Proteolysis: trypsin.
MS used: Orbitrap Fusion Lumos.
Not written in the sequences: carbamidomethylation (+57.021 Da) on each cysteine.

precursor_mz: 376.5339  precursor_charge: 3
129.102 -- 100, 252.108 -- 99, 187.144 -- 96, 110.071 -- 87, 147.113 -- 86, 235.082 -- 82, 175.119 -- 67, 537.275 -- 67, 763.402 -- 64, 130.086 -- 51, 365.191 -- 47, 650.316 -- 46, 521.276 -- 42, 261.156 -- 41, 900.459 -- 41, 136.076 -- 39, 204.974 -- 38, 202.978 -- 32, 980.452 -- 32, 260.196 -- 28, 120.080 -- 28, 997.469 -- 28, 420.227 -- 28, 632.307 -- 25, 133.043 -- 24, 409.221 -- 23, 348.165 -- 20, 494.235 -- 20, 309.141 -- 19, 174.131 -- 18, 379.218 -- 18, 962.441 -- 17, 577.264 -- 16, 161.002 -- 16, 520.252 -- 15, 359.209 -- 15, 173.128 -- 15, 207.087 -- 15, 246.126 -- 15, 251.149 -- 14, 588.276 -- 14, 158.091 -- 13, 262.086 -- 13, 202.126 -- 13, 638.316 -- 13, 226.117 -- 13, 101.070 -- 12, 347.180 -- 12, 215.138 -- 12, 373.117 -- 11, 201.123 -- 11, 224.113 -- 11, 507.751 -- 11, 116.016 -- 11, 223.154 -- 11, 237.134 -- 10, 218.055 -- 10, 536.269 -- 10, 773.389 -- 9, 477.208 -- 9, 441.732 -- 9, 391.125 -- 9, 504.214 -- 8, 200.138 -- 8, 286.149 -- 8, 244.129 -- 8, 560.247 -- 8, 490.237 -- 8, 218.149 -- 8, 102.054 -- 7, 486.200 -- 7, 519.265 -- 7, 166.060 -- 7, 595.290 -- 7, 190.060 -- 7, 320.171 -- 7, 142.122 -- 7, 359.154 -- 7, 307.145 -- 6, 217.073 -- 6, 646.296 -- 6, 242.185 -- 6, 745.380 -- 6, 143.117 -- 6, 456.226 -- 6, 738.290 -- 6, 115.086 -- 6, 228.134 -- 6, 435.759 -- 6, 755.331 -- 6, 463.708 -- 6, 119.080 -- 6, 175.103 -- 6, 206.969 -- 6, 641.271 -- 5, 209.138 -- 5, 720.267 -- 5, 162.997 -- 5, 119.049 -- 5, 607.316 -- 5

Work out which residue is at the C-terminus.
K, lysine.

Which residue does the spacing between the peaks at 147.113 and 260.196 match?
The gap is 113.083, which matches leucine or isoleucine (L/I), residue mass 113.084.

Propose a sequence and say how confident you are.
INHLETCLK [0.99]

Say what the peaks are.
102.054 is immonium E, 110.071 is immonium H, 129.102 is y1-H2O, 130.086 is y1-NH3, 133.043 is immonium C(cam), 147.113 is y1, 200.138 is a2, 228.134 is b2, 242.185 is y2-H2O, 260.196 is y2, 347.180 is b3-H2O, 348.165 is b3-NH3, 365.191 is b3, 373.117 is int. ETC-H2O, 391.125 is int. ETC, 420.227 is y3, 441.732 is y7-H2O 2+, 494.235 is int. NHLE, 504.214 is int. LETC, 507.751 is y8 2+, 521.276 is y4, 607.316 is b5, 632.307 is y5-H2O, 650.316 is y5, 745.380 is y6-H2O, 763.402 is y6, 900.459 is y7, 997.469 is y8-NH3

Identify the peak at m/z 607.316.
m/z 607.316 corresponds to b5, i.e. the first 5 residues (INHLE), charge 1+.

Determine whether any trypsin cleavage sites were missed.
Missed cleavages: none.

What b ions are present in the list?
b2, b3 and b5.